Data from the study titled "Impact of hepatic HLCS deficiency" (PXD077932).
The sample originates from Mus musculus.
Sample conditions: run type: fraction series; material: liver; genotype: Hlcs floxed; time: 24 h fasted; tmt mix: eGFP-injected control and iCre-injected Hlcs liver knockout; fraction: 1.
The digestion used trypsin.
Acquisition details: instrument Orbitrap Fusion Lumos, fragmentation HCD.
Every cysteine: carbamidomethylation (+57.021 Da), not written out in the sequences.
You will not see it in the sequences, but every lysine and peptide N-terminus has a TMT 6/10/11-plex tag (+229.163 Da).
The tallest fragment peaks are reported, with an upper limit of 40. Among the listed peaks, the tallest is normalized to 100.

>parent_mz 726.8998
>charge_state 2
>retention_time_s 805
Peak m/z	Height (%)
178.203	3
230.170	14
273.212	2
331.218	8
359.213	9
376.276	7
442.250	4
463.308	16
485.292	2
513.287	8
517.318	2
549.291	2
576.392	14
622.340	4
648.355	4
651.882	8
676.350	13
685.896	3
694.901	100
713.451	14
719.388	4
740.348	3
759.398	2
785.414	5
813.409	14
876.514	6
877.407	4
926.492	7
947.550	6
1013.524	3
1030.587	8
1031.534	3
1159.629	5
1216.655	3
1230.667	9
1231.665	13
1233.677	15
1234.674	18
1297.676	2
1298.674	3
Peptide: EM[Oxidation]AYHLSK
Reliability: 99%
Elemental formula: C59[13C]8H107N13[15N]2O18S | Mass error: +0.1 ppm | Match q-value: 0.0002 | Source protein: 11-beta-hydroxysteroid dehydrogenase 1 (Hsd11b1, P50172) | Organism: Mus musculus | Precursor neutral mass: 1451.785 Da
Interpreted peaks:
m/z 230.170: cleaved tag
m/z 331.218: a(1)
m/z 359.213: b(1)
m/z 376.276: y(1)
m/z 442.250: b(2)-CH4SO
m/z 463.308: y(2)
m/z 513.287: b(3)-CH4SO
m/z 549.291: a(3)
m/z 576.392: y(3)
m/z 676.350: b(4)-CH4SO
m/z 694.901: precursor-CH4SO²⁺
m/z 713.451: y(4)
m/z 740.348: b(4)
m/z 813.409: b(5)-CH4SO
m/z 876.514: y(5)
m/z 877.407: b(5)
m/z 926.492: b(6)-CH4SO
m/z 947.550: y(6)
m/z 1013.524: b(7)-CH4SO
m/z 1030.587: y(7)-CH4SO